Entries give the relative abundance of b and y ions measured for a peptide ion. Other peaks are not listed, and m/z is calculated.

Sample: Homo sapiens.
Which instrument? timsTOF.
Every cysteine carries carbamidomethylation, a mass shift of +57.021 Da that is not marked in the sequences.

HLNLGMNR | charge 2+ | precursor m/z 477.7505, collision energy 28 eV
<pre>
	251.150=10% <b2>
	289.162=20% <y2>
	365.193=32% <b3>
	420.202=26% <y3>
	477.224=47% <y4>
	478.277=28% <b4>
	535.299=18% <b5>
	590.308=75% <y5>
	666.339=15% <b6>
	704.351=100% <y6>
	780.382=12% <b7>
	817.435=63% <y7>
</pre>

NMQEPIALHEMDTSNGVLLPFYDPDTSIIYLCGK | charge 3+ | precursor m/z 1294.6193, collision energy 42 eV
<pre>
	364.165=17% <y3>
	374.149=49% <b3>
	477.249=40% <y4>
	640.312=28% <y5>
	753.396=27% <y6>
	866.480=24% <y7>
	894.929=77% <y15++>
	897.450=21% <b8>
	934.419=56% <b17++>
	951.471=37% <y16++>
	990.961=65% <b18++>
	1008.013=37% <y17++>
	1047.503=58% <b19++>
	1086.058=77% <y19++>
	1169.587=26% <y10>
	1251.096=36% <b22++>
	1266.640=32% <y11>
	1294.592=40% <b11>
	1294.633=100% <y23++>
	1308.609=43% <b23++>
	1381.667=21% <y12>
	1414.649=32% <b25++>
	1424.675=19% <y25++>
	1544.730=35% <y13>
</pre>

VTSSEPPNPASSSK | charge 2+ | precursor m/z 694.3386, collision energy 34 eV
<pre>
	375.187=27% <b4>
	408.209=27% <y4>
	504.230=31% <b5>
	576.299=58% <y6>
	601.283=38% <b6>
	690.342=15% <y7>
	787.394=19% <y8>
	812.378=15% <b8>
	884.447=100% <y9>
	1013.490=19% <y10>
	1100.522=17% <y11>
	1187.554=18% <y12>
	1288.602=23% <y13>
</pre>

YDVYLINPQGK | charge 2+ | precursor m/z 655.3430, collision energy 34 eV
<pre>
	279.098=100% <b2>
	378.166=38% <b3>
	429.246=33% <y4>
	541.229=16% <b4>
	543.289=28% <y5>
	654.313=21% <b5>
	656.373=45% <y6>
	769.457=23% <y7>
	932.520=32% <y8>
	1031.588=36% <y9>
</pre>

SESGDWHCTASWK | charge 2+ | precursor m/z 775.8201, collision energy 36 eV
<pre>
	333.192=41% <y2>
	361.135=90% <b4>
	420.224=65% <y3>
	476.162=60% <b5>
	491.261=91% <y4>
	592.309=65% <y5>
	752.340=58% <y6>
	799.301=62% <b7>
	889.398=73% <y7>
	959.331=100% <b8>
	1075.478=44% <y8>
	1131.416=37% <b10>
	1190.505=86% <y9>
	1218.448=38% <b11>
	1247.526=52% <y10>
	1334.558=45% <y11>
	1404.527=41% <b12>
</pre>

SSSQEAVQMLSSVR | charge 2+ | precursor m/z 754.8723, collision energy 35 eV
<pre>
	274.187=52% <y2>
	361.219=100% <y3>
	390.162=47% <b4>
	448.251=63% <y4>
	519.205=68% <b5>
	561.336=47% <y5>
	590.242=65% <b6>
	689.310=69% <b7>
	692.376=77% <y6>
	817.369=31% <b8>
	820.435=72% <y7>
	919.503=47% <y8>
	948.409=59% <b9>
	990.540=51% <y9>
	1061.493=38% <b10>
	1119.583=38% <y10>
</pre>

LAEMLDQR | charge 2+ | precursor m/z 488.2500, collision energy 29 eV
<pre>
	303.178=35% <y2>
	418.204=13% <y3>
	531.289=43% <y4>
	662.329=38% <y5>
	791.372=100% <y6>
	862.409=43% <y7>
</pre>

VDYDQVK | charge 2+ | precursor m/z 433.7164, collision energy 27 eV
<pre>
	374.240=54% <y3>
	489.267=37% <y4>
	621.251=56% <b5>
	652.330=100% <y5>
	767.357=83% <y6>
</pre>

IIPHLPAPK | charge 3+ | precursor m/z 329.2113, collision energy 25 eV
<pre>
	244.166=39% <y2>
	331.703=65% <y6++>
	412.255=45% <y4>
	461.287=100% <b4>
	525.340=58% <y5>
	662.398=62% <y6>
</pre>

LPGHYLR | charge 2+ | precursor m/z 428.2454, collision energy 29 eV
<pre>
	268.166=28% <b3>
	288.203=30% <y2>
	405.224=15% <b4>
	451.266=27% <y3>
	568.288=20% <b5>
	588.325=36% <y4>
	645.347=100% <y5>
	742.399=13% <y6>
</pre>